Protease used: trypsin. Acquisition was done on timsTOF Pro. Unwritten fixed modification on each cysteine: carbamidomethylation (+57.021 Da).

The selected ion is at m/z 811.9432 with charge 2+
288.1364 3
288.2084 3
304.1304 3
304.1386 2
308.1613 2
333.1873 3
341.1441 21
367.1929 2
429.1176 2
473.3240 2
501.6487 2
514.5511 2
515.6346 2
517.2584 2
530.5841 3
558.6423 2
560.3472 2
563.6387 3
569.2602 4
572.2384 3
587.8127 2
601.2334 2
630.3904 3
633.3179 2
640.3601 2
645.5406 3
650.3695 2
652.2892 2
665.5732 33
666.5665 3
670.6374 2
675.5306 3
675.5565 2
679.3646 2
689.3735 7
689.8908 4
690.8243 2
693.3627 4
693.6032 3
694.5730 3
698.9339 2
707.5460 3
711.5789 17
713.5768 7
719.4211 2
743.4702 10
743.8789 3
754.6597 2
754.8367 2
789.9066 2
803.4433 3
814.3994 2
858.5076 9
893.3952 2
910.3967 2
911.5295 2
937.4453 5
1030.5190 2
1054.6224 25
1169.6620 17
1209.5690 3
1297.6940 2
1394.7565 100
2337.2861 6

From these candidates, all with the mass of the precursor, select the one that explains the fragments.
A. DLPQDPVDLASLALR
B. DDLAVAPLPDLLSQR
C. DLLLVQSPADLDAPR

A, namely DLPQDPVDLASLALR.

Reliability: 99%
Peak identities: {"y2": 288.2084, "b3-H2O": 308.1613, "int. PQD": 341.1441, "b5": 569.2602, "y6": 630.3904, "y12-H2O^2+": 640.3601, "int. PQDPVD": 652.2892, "y13-NH3^2+": 689.3735, "y7": 743.4702, "p-NH3^2+": 803.4433, "y8": 858.5076, "y10": 1054.6224, "y11": 1169.6620, "y12": 1297.6940, "y13": 1394.7565}